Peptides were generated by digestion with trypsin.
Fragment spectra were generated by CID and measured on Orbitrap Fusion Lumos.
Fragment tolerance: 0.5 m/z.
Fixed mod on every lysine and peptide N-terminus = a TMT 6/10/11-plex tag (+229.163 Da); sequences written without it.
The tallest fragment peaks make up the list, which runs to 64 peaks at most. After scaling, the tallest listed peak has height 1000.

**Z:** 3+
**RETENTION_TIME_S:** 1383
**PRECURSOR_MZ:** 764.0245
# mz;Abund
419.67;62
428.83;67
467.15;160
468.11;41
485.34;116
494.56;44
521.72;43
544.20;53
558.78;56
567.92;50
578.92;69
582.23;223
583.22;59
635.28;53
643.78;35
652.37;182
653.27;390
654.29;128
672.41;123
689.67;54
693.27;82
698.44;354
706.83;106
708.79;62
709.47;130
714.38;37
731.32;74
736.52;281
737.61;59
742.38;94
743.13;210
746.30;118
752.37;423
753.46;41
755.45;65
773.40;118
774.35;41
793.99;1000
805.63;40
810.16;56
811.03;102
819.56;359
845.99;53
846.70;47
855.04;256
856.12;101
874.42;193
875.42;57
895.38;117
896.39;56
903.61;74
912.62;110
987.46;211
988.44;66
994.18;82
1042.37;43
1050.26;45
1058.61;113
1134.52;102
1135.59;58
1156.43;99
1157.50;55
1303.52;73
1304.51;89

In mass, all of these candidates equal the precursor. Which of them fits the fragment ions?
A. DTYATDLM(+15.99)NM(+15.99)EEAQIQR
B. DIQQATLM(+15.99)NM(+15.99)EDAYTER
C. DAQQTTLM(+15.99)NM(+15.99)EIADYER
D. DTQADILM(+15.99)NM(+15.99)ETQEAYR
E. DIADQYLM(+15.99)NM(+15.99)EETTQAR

C (DAQQTTLM(+15.99)NM(+15.99)EIADYER).

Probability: 0.99
Identified fragments:
y3 467.15
y3 isotope 468.11
y8²⁺ 521.72
b3 544.20
b8-H2O²⁺ 558.78
b8²⁺ 567.92
y9²⁺ 578.92
y4 582.23
y4 isotope 583.22
y5-H2O 635.28
y10²⁺ 652.37
y5 653.27
b4 672.41
b10²⁺ 698.44
y11²⁺ 708.79
b5-H2O 755.45
b5 773.40
b5 isotope 774.35
b12²⁺ 819.56
b13-H2O²⁺ 845.99
b13²⁺ 855.04
b6 874.42
b6 isotope 875.42
y7 895.38
y7 isotope 896.39
b14²⁺ 912.62
b7 987.46
b7 isotope 988.44
b15²⁺ 994.18
y8 1042.37
b16²⁺ 1058.61
b8 1134.52
b8 isotope 1135.59
y9 1156.43
y9 isotope 1157.50
y10 1303.52